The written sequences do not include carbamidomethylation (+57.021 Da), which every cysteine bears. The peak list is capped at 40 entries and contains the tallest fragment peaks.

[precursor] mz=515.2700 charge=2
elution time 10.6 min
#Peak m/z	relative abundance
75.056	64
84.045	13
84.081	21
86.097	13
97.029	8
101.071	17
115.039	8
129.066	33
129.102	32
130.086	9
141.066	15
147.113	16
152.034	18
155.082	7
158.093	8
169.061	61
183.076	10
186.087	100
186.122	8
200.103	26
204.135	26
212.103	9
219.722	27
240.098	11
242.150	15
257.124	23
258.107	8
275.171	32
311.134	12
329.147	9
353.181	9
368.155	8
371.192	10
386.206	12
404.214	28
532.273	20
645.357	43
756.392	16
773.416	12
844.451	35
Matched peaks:
- b2+, 186.087
- b2-NH3+, 169.061
- y6+, 645.357
- y8+, 844.451
- internal-AG, 129.066
- y1-H2O+, 129.102
- y3+, 275.171
- y4+, 404.214
- y2+, 204.135
- internal-QA, 200.103
- b3+, 257.124
- imm K-NH3, 84.081
- y5+, 532.273
- imm Q, 101.071
- y7-NH3+, 756.392
- y1+, 147.113
- internal-QL, 242.150
- imm E-H2O, 84.045
- imm L/I, 86.097
- y4-H2O+, 386.206
- y7+, 773.416
- internal-QEA-H2O, 311.134
- b3-NH3+, 240.098
- internal-LQE, 371.192
- y1-NH3+, 130.086
- internal-QEA, 329.147
- internal-LQE-H2O, 353.181
- a2+, 158.093
- internal-QE, 258.107
- b4-NH3+, 368.155
- y2-H2O+, 186.122
Proposed peptide: GQAQLQEAGK, 0.99
Mods: none
Elemental formula: C42H72N14O16
Error: +0.4 ppm
Source protein: Knob-associated histidine-rich protein (PF3D7_0202000, Q9TY99)
Residues: 636-645
Organism: Plasmodium falciparum
Residues the ladder does not order: G1-Q2

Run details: The sample derives from Plasmodium falciparum 3D7. The digesting enzyme was trypsin. Fragmentation was carried out by HCD, with Q Exactive HF as the instrument.